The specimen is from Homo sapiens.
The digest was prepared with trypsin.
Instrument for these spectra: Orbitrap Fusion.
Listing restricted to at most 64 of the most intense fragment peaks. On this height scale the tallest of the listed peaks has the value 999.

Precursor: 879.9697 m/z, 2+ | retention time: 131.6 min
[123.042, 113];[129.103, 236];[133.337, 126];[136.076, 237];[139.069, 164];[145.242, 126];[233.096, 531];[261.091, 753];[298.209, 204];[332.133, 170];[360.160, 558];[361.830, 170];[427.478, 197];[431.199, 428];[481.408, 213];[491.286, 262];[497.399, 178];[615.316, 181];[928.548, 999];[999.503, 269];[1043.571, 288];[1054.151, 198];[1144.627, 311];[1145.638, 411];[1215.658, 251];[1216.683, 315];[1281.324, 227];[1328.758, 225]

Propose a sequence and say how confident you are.
  C[Carboxymethyl]VVALATDPNILSLSGK (confidence 99%)

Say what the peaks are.
129.103 → y1-H2O
233.096 → a2
261.091 → b2
360.160 → b3
431.199 → b4
491.286 → y5
615.316 → b6
928.548 → y9
1043.571 → y10
1144.627 → y11
1145.638 → y11 M+1
1215.658 → y12
1328.758 → y13

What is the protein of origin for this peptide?
Dehydrogenase/reductase SDR family member 1 (DHRS1, Q96LJ7), residues 235 to 251.

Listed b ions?
b2, b3, b4 and b6.